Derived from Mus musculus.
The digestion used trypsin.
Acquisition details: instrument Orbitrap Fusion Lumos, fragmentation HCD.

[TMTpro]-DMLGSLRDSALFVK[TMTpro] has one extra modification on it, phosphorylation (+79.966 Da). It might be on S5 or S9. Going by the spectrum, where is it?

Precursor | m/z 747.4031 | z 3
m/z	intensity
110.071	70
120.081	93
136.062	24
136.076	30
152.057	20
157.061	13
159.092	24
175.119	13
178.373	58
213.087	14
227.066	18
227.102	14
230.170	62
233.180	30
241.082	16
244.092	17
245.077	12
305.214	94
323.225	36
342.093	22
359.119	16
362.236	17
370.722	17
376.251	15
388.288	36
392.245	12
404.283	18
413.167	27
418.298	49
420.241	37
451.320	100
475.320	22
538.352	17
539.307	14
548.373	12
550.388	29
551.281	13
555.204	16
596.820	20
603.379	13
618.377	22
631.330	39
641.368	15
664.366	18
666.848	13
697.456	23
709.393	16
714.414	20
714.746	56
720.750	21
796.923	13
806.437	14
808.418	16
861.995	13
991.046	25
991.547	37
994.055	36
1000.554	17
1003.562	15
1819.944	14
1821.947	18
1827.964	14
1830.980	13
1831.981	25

A modification at S9 accounts for b7^2 at 539.307, b8^2 at 596.820 and b5 at 808.418, whereas one at S5 does not. The site is S9, that is, [TMTpro]-DMLGSLRDS[Phospho]ALFVK[TMTpro].

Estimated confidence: high
Fragment matches: 120.081 Imm-F, 305.214 tag ion, 392.245 a1, 420.241 b1, 451.320 y1, 539.307 b7^2, 550.388 y2, 551.281 b2, 596.820 b8^2, 631.330 b9-H3PO4^2, 664.366 b3, 666.848 b10-H3PO4^2, 697.456 y3, 714.746 precursor-H3PO4^3, 796.923 b12-H3PO4^2, 808.418 b5, 861.995 y13-H3PO4^2